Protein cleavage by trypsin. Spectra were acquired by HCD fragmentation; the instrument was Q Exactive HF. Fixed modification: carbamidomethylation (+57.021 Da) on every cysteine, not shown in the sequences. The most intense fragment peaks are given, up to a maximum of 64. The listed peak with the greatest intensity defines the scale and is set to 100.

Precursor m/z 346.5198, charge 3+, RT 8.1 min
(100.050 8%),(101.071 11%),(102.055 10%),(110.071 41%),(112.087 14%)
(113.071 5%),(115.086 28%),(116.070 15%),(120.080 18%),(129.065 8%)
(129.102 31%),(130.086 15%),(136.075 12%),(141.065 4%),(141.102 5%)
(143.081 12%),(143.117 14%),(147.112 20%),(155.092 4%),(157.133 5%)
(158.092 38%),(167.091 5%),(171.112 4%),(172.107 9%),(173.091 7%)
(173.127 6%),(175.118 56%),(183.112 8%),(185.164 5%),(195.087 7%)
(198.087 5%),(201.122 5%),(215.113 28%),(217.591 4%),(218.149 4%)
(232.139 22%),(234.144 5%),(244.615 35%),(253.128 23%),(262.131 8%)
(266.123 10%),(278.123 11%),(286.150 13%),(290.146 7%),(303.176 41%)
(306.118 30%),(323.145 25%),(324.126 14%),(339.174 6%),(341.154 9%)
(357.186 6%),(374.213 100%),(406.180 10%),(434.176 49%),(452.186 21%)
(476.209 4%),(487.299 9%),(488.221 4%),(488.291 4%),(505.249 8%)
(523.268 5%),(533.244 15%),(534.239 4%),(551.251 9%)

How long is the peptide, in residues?
Length: 10 residues.

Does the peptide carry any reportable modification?
None.

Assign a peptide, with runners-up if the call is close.
EGHQVIAAGR 0.99

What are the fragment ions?
y1: 175.118
y2: 232.139
y3: 303.176
y4: 374.213
y5: 487.299
b3: 324.126
b4: 452.186
b5: 551.251
y1-17: 158.092
y2-17: 215.113
y3-17: 286.150
y4-17: 357.186
b3-18: 306.118
b4-18: 434.176
b4-18(2+): 217.591
b5-18: 533.244
a1: 102.055
int. AA-28: 115.086
int. AG: 129.065
int. AA: 143.081
int. GH-28: 167.091
int. GH: 195.087
int. HQ: 266.123
int. GHQ: 323.145
immonium Q: 101.071
immonium H: 110.071
immonium R-17: 112.087

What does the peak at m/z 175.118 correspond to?
m/z 175.118 corresponds to y1, i.e. the last residue (R), charge 1+.